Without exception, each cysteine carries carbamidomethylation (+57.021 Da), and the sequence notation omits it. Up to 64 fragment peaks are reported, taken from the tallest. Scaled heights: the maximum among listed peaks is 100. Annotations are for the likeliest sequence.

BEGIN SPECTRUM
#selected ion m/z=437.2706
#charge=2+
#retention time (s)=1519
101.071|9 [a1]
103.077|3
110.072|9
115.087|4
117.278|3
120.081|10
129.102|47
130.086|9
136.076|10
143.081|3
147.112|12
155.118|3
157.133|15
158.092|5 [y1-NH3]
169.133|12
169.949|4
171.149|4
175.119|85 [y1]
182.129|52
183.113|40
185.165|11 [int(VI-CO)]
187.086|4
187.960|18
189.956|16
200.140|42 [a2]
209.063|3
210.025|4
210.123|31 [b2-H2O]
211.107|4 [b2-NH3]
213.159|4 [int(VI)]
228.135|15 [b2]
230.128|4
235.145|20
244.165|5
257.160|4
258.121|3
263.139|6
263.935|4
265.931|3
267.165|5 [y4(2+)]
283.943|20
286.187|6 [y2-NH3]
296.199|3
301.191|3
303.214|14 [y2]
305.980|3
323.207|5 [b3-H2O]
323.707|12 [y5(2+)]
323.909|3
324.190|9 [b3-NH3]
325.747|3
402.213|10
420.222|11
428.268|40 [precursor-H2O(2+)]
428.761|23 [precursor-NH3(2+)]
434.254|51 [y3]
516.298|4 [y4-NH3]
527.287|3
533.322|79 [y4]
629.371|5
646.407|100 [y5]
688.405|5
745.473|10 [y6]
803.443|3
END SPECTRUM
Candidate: QVIVMKR 0.99
PTMs: none
Chemical formula: C38H72N12O9S
Theoretical neutral mass: 872.5266 Da
Mass error: +0.1 ppm
Protein: NAD(P) transhydrogenase, mitochondrial (NNT, Q13423)
Residues: 1037-1043
Taxon: Homo sapiens
Observed mass: 872.527 Da
Order not fixed by the main ion series: none

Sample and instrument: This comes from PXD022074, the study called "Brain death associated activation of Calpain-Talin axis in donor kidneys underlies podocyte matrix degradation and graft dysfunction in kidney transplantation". Sample source (organism): Homo sapiens. Conditions of this sample: run type: fraction series; material: kidney cortex biopsy, pooled; fraction: gel slice 05. Digestion of the proteins employed trypsin. Instrument used: Q Exactive HF.